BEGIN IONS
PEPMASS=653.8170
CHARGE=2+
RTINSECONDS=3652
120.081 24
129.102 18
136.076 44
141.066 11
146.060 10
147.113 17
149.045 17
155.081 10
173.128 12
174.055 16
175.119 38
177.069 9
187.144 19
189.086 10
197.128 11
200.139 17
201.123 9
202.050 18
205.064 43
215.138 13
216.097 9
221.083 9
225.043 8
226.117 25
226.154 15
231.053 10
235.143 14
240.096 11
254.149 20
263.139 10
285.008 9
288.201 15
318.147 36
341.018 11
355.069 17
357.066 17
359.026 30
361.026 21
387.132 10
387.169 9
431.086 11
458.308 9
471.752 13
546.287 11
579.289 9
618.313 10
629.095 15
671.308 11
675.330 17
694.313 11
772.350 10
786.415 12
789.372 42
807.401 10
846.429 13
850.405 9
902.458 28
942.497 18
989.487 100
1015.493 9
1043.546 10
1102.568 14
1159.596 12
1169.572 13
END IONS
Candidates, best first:
#1 M[Oxidation]GLSLNEEEIR	confident, 99%
Modified residues: oxidation on M1 | Molecular formula: C53H91N15O21S | Monoisotopic mass: 1305.6235 Da | Precursor error: -3.1 ppm | Bond coverage: 9 of 10 | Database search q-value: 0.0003 | Source protein: Syntenin-1 (SDCBP, O00560) | Organism: Homo sapiens | Specificity: one end was not made by the enzyme
Fragment ions:
y8: 989.487
b2: 205.064
y6: 789.372
y1: 175.119
b3: 318.147
y7: 902.458
b3-64: 254.149
y5: 675.330
y2: 288.201
y9: 1102.568
y10: 1159.596
b2-64: 141.066
y4: 546.287
y6-17: 772.350
a2: 177.069
b4-18: 387.169

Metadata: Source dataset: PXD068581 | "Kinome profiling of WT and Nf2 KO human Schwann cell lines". The biological material was derived from Homo sapiens. Sample conditions: strain: hTERT ipn02.3 2lambda Schwann cell line; material: cultured Schwann cells; genotype: NF2 knockout; clone: NF2 knockout clone 3; medium: DMEM with 10% fetal bovine serum; extract: multiplexed kinase inhibitor bead (MIB) enrichment. The peptides result from digestion with trypsin. The spectra come from Q Exactive HF, and fragmentation was by HCD.